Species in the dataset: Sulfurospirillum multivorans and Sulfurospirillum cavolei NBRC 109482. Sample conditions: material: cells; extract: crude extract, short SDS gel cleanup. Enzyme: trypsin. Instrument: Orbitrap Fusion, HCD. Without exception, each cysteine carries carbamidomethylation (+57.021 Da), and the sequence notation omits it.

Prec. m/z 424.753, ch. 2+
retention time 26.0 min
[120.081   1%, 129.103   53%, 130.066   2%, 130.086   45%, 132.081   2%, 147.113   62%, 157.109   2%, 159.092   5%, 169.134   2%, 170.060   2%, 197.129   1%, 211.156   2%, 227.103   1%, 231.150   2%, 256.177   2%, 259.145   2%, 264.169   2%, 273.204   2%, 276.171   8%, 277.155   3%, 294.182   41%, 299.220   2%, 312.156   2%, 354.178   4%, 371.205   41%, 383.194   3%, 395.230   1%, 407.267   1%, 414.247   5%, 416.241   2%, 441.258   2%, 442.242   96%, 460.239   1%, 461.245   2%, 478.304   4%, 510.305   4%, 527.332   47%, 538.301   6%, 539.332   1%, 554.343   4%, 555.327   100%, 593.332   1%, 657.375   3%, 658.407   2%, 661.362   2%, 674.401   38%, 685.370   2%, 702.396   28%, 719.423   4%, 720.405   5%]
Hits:
#1 RVDAIFK: 0.99
Elemental formula: C39H65N11O10
Backbone bonds with an ion: 5 of 6
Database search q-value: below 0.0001
Measured neutral mass: 847.491 Da
Order taken from the database: R1-V2
Fragment assignments: b5+ at 555.327, b4+ at 442.242, y1+ at 147.113, y1-H2O+ at 129.103, a5+ at 527.332, y1-NH3+ at 130.086, b3+ at 371.205, y2+ at 294.182, a6+ at 674.401, b6+ at 702.396, y2-H2O+ at 276.171, b5-NH3+ at 538.301, a4+ at 414.247, y4+ at 478.304, b3-NH3+ at 354.178, y2-NH3+ at 277.155, parent-NH3++ at 416.241, b2+ at 256.177, b6-NH3+ at 685.370, immonium F at 120.081, y3+ at 407.267, y5+ at 593.332